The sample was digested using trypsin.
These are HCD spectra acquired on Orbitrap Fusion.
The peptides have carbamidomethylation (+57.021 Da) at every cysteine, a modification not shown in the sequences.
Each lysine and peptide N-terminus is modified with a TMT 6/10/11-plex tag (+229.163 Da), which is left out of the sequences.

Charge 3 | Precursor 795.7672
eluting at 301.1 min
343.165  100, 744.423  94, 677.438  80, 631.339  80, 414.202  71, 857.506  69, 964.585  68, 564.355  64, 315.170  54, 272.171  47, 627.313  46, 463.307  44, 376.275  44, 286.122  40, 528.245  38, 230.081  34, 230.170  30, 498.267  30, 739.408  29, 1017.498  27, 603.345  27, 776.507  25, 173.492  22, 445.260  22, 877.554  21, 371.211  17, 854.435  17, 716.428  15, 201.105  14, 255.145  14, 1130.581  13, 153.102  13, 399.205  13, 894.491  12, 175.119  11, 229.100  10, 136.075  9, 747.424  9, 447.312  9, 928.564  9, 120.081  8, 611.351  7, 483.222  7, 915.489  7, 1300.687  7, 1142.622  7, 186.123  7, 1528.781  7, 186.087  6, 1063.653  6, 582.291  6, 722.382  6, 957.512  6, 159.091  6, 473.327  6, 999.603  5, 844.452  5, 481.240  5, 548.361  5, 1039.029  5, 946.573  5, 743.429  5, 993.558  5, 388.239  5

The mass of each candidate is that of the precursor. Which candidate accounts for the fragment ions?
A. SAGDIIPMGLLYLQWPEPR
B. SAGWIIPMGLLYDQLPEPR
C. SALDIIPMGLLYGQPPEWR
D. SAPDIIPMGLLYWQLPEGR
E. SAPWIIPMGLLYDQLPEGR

Final answer: B, SAGWIIPMGLLYDQLPEPR.

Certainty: high
Peak annotations:
175.12: y1 +R
272.17: y2 +P
498.27: y4 +PE
611.35: y5 +L
739.41: y6 +Q
854.44: y7 +D
1017.50: y8 +Y
1130.58: y9 +L
1300.69: y11 +GL
1528.78: y13 +PM
388.24: b2 +SA
445.26: b3 +G
631.34: b4 +W
744.42: b5 +I
857.51: b6 +I
1142.62: b9 +PMG
255.15: y2-NH3
481.24: y4-NH3
722.38: y6-NH3
603.35: a4
716.43: a5
286.12: internal-PMG
399.21: internal-IPMG
136.08: immonium Y
159.09: immonium W
230.17: tag ion